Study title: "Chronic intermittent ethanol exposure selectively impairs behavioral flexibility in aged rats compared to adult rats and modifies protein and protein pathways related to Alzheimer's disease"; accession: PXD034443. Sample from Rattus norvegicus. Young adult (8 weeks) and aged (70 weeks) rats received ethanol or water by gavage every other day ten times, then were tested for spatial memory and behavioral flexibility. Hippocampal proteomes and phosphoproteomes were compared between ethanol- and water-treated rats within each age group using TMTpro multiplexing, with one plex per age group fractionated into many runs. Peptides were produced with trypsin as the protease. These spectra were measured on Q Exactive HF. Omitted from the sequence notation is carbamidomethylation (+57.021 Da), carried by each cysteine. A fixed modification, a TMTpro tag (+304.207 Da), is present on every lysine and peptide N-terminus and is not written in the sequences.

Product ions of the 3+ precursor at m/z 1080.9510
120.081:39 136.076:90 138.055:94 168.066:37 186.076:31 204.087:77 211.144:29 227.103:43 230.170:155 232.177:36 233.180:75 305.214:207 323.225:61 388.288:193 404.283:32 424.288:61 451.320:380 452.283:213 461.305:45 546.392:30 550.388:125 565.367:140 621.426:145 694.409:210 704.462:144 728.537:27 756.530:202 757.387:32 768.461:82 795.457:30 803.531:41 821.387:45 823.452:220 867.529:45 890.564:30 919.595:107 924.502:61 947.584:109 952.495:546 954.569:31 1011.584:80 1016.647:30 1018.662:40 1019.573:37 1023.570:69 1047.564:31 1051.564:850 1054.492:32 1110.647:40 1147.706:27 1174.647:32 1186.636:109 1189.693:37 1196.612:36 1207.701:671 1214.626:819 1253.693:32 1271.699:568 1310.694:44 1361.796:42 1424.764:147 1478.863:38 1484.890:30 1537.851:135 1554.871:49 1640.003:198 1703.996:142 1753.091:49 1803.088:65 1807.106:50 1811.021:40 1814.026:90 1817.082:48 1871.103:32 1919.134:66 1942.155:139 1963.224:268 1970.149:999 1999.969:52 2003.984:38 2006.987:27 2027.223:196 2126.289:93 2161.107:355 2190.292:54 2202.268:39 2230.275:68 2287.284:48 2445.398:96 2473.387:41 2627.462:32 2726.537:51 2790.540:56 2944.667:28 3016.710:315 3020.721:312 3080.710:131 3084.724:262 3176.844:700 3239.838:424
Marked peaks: 451.320 (y1) | 550.388 (y2) | 621.426 (y3) | 768.461 (y4) | 867.529 (y5) | 954.569 (y6) | 1011.584 (y7) | 1174.647 (y8) | 1271.699 (y9) | 1703.996 (y10) | 1817.082 (y11) | 2027.223 (y13) | 2190.292 (y14) | 452.283 (b1) | 565.367 (b2) | 694.409 (b3) | 823.452 (b4) | 952.495 (b5) | 1051.564 (b6) | 1214.626 (b7) | 1424.764 (b9) | 1537.851 (b10) | 1970.149 (b11) | 2230.275 (b13) | 2287.284 (b14) | 2473.387 (b16) | 2790.540 (b19) | 704.462 (y4-CH4SO) | 803.531 (y5-CH4SO) | 890.564 (y6-CH4SO) | 947.584 (y7-CH4SO) | 1110.647 (y8-CH4SO) | 1207.701 (y9-CH4SO) | 1253.693 (y9-H2O) | 1640.003 (y10-CH4SO) | 1753.091 (y11-CH4SO) | 1963.224 (y13-CH4SO) | 2126.289 (y14-CH4SO) | 1196.612 (b7-H2O) | 2627.462 (b18-CH4SO) | 2726.537 (b19-CH4SO) | 424.288 (a1) | 795.457 (a4) | 924.502 (a5) | 1023.570 (a6) | 1186.636 (a7) | 1942.155 (a11) | 2202.268 (a13) | 2445.398 (a16) | 211.144 (int(PL)) | 546.392 (int(LK)) | 756.530 (int(PLLK)) | 1016.647 (int(PLLKPY)) | 120.081 (Imm-F) | 136.076 (Imm-Y) | 305.214 (whole tag)
What it could be:
1. FLEEEVYPLLKPYGSVM[+15.9949]AVK	0.99
Formula: C134[13C]21H245N25[15N]6O40S; Mass error: -0.8 ppm; Share of listed intensity explained: 68%; Backbone bonds with an ion: 18 of 19; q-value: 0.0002; Organism: Rattus norvegicus; Neutral mass: 3239.831 Da